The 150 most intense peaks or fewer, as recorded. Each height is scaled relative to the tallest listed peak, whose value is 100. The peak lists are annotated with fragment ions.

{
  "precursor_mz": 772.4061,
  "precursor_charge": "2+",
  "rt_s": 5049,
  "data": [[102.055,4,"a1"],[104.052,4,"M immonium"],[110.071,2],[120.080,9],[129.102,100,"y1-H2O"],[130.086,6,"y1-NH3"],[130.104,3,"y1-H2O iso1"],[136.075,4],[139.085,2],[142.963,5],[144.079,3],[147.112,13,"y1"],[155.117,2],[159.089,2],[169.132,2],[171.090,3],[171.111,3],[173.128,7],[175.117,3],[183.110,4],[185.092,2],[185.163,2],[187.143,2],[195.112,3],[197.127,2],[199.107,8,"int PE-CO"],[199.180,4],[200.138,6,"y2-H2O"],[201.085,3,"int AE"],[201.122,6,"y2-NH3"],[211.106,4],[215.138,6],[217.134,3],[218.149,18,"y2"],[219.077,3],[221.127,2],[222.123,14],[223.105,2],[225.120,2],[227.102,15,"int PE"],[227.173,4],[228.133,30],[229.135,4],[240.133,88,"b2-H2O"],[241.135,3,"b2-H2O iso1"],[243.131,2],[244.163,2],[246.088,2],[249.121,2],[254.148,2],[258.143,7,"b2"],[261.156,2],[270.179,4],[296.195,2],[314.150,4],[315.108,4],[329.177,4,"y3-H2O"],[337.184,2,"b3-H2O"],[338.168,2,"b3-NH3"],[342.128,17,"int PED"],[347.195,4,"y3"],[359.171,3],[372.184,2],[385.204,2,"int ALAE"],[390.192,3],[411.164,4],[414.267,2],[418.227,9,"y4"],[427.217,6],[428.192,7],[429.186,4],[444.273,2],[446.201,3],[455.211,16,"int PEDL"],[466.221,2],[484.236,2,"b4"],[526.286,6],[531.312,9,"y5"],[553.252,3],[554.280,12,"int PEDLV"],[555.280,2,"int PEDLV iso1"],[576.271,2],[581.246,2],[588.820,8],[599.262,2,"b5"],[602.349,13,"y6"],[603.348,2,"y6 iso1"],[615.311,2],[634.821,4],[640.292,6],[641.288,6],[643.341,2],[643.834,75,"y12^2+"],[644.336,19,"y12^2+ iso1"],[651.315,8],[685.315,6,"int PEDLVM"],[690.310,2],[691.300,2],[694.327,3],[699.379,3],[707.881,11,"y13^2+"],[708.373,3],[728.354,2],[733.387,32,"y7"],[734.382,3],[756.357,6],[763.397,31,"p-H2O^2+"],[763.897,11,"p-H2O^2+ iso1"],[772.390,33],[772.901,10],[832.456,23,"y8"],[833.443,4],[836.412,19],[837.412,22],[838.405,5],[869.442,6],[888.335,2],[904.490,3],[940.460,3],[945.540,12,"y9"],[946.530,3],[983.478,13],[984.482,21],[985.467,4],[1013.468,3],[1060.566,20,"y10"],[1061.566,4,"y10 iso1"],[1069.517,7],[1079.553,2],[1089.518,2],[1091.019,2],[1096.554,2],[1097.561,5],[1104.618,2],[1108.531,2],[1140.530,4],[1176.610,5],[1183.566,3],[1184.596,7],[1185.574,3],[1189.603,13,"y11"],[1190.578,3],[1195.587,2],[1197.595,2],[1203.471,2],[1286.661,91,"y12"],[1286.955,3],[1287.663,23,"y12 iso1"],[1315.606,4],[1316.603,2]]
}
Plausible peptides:
1. EKPEDLVMALAEAK, 99%
Formula: C67H114N16O23S
Matched intensity: 61%
Bonds covered: 13 of 13
Observed mass: 1542.798 Da
Residues whose order the peaks leave open: none

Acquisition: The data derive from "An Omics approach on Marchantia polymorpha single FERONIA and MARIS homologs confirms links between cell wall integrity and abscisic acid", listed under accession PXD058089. Organism: Marchantia polymorpha. Conditions of this sample: run type: fraction series; material: thallus with rhizoids; pooled conditions: Tak-1, Tak-2, Mpfer-1, Mpmri-1; extract: strong cation exchange fractionation; fraction: SCX fraction 7. Proteolysis was carried out with trypsin. Fragmentation by HCD; spectra measured on Q Exactive Plus.